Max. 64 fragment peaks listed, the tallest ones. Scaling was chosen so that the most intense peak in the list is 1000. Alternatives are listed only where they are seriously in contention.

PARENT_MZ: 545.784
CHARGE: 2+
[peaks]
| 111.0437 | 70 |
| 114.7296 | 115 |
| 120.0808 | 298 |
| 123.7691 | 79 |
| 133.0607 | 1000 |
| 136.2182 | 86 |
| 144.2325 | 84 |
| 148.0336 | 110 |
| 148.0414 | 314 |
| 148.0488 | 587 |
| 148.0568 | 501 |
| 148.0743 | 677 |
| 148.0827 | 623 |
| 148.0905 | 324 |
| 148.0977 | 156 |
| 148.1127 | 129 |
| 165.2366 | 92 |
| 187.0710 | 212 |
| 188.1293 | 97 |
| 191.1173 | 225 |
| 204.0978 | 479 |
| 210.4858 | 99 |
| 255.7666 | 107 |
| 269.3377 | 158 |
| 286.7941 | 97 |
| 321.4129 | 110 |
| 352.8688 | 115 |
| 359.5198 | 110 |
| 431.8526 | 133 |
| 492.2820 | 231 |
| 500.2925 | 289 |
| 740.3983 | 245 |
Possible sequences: {"EGLPLMVFAN": "fair, 75%"}
Fragment assignments: 133.06 is y1, 204.10 is y2, 120.08 is imm. F, 740.40 is b7, 492.28 is b5-H2O, 187.07 is b2

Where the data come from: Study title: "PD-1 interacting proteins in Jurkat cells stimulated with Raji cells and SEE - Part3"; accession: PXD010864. The sample was sourced from Homo sapiens. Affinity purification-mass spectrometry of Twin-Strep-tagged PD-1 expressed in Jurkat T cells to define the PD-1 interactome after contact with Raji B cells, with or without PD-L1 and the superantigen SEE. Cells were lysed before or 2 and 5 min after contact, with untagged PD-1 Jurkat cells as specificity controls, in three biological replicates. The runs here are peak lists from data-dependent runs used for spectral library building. The sample: strain: Jurkat T cells with Raji B cells; material: cell lysate; extract: Strep-Tactin affinity purification of PD-1 complexes. Protease for the digest: trypsin. The peptides were measured on Orbitrap Fusion Lumos. Multiply charged fragments may be listed at their singly charged m/z, since the data were charge-deconvoluted.